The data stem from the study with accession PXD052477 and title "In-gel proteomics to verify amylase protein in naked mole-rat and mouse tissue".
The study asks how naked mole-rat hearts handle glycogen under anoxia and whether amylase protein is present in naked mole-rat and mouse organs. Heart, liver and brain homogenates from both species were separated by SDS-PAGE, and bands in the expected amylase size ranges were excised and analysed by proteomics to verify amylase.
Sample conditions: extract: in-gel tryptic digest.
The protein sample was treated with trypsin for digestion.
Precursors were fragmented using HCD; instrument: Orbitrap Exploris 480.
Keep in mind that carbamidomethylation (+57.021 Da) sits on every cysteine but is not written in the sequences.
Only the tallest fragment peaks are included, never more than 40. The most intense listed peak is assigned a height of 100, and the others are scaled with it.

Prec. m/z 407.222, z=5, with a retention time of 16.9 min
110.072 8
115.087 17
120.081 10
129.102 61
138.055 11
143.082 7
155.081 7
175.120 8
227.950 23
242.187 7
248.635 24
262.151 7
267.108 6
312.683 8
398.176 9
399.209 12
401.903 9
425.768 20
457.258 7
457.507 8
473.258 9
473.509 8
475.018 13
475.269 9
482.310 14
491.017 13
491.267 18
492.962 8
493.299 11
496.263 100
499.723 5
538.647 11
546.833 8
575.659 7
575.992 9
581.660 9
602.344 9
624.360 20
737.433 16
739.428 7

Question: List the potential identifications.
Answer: AAM(+15.99)EHAGKQEILLKPHSR 99%

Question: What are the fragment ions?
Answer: y1 (175.120); y2 (262.151); y3 (399.209); y4 (496.263); y4^2 (248.635); y5 (624.360); y5^2 (312.683); y7^2 (425.768); y8^2 (482.310); y9^2 (546.833); y13^3 (492.962); y14^3 (538.647); y15^3 (581.660); b2 (143.082); y10-NH3^2 (602.344); b8-NH3^2 (398.176); a2 (115.087); internal-LK (242.187); internal-EH (267.108); immonium H (110.072); y13^3 iso1 (493.299)

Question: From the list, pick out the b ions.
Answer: b2.

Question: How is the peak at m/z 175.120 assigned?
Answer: The annotation at m/z 175.120 is y1, which stands for the last residue (R), charge 1+.

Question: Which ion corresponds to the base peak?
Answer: The annotation at m/z 496.263 is y4, which stands for the last 4 residues (PHSR), charge 1+.